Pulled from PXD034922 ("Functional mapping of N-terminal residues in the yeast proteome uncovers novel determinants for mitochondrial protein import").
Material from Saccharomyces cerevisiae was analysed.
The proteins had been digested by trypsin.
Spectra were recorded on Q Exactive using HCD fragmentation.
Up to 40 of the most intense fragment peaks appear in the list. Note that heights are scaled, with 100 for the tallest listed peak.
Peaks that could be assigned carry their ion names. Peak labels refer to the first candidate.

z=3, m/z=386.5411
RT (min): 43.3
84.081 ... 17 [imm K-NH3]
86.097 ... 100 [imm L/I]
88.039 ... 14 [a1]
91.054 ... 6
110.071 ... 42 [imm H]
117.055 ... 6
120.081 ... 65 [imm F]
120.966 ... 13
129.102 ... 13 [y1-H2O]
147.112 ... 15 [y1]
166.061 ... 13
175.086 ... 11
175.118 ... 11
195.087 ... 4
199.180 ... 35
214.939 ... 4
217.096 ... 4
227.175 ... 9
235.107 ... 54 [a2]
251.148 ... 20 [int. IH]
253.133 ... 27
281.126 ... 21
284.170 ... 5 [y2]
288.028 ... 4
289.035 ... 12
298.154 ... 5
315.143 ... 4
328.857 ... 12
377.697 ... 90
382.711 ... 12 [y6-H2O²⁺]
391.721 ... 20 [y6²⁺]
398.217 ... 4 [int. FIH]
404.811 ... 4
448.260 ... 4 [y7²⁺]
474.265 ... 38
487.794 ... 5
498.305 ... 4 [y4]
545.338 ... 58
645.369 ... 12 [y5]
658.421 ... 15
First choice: DFIHFTLHK
Reliability: 99%
Molecular formula: C56H80N14O13 | Calculated mass: 1156.6029 Da | Matched intensity: 49% | Backbone bonds with an ion: 6 of 8 | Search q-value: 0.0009 | Species: Saccharomyces cerevisiae | Neutral mass: 1156.601 Da